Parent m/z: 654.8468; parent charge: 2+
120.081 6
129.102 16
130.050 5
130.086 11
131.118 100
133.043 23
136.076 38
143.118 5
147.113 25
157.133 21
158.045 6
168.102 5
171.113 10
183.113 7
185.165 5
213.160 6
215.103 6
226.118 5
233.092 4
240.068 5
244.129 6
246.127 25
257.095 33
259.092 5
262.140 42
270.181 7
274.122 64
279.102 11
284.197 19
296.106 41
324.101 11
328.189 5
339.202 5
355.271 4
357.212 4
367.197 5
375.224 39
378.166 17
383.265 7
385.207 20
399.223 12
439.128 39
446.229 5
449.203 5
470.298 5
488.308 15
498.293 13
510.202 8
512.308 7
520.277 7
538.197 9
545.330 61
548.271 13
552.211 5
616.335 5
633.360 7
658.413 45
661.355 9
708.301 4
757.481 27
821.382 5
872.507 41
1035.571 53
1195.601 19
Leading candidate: IIGDVIMDFSAK [probable, 85%]; else AFNLDPYLLDK [outside chance, 5%]
More than one peptide fits the precursor and some of the fragments.
Modified residues: none; Calculated monoisotopic mass: 1307.6795 Da; Precursor mass error: -0.4 ppm; Explained intensity: 12%
Assigned peaks (best match):
120.081 6 Imm-F
129.102 16 y1-H2O
130.050 5 ?
130.086 11 y1-NH3
131.118 100 ?
133.043 23 ?
136.076 38 ?
143.118 5 ?
147.113 25 y1
157.133 21 ?
158.045 6 ?
168.102 5 ?
171.113 10 ?
183.113 7 ?
185.165 5 ?
213.160 6 ?
215.103 6 ?
226.118 5 ?
233.092 4 ?
240.068 5 ?
244.129 6 ?
246.127 25 ?
257.095 33 ?
259.092 5 ?
262.140 42 ?
270.181 7 ?
274.122 64 ?
279.102 11 ?
284.197 19 b3
296.106 41 ?
324.101 11 ?
328.189 5 ?
339.202 5 ?
355.271 4 ?
357.212 4 ?
367.197 5 ?
375.224 39 ?
378.166 17 ?
383.265 7 ?
385.207 20 ?
399.223 12 b4
439.128 39 ?
446.229 5 ?
449.203 5 ?
470.298 5 a5
488.308 15 ?
498.293 13 b5
510.202 8 ?
512.308 7 ?
520.277 7 ?
538.197 9 ?
545.330 61 ?
548.271 13 ?
552.211 5 ?
616.335 5 ?
633.360 7 ?
658.413 45 ?
661.355 9 ?
708.301 4 ?
757.481 27 ?
821.382 5 ?
872.507 41 ?
1035.571 53 ?
1195.601 19 y11

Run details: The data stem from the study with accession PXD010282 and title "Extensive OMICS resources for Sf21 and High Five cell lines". Species in the dataset: Spodoptera frugiperda and Trichoplusia ni. Experimental condition: strain: Sf21; material: cells; extract: tryptic peptides, high pH reversed-phase prefractionated; method: MaxQuant Andromeda peak list, HCD FTMS. Proteins were proteolysed with trypsin. Processing: isotope clusters collapsed and converted to charge 1; other peaks left as measured.